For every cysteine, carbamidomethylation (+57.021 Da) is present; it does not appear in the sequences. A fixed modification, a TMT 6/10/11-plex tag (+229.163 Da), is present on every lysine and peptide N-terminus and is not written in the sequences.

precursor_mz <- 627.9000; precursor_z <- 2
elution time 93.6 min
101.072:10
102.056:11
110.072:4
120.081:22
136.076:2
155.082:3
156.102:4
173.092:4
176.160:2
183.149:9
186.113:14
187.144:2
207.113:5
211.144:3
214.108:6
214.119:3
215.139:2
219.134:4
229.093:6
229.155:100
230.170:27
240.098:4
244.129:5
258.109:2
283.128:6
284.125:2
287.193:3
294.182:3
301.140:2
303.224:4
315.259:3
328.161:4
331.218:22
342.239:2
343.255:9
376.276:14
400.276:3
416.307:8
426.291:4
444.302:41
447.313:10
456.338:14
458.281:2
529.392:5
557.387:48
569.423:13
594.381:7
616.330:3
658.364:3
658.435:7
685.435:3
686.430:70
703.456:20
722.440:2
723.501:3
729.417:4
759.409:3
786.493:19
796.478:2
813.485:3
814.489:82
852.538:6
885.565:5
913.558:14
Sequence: TILEQVLPI
Confidence in the match: 99%
PTMs: only the fixed ones
Elemental formula: C56[13C]4H104N11[15N]O16
Theoretical neutral mass: 1253.7798 Da
Error: +4.5 ppm
Bonds covered: 7 of 8
Protein match: DnaJ homolog subfamily B member 1 (Dnajb1, Q9QYJ3)
Position in protein: 332-340
Taxon: Mus musculus
Order not shown by the fragments: P8-I9
Assignments:
* 229.155 = y_2
* 342.239 = y_3
* 331.218 = b_1
* 444.302 = b_2
* 557.387 = b_3
* 686.430 = b_4
* 814.489 = b_5
* 913.558 = b_6
* 211.144 = y_2-H2O
* 426.291 = b_2-H2O
* 796.478 = b_5-H2O
* 303.224 = a_1
* 416.307 = a_2
* 529.392 = a_3
* 658.435 = a_4
* 786.493 = a_5
* 885.565 = a_6
* 240.098 = EQ-H2O internal
* 258.109 = EQ internal
* 101.072 = Imm-Q
* 102.056 = Imm-E
* 230.170 = intact tag

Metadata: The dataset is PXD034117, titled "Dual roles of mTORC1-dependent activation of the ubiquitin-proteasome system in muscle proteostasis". The sample derives from Mus musculus. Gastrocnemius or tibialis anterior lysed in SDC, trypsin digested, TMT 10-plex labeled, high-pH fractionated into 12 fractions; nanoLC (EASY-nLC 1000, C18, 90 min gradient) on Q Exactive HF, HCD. Conditions of this sample: material: skeletal muscle. Digestion enzyme: trypsin. Which instrument? Q Exactive HF.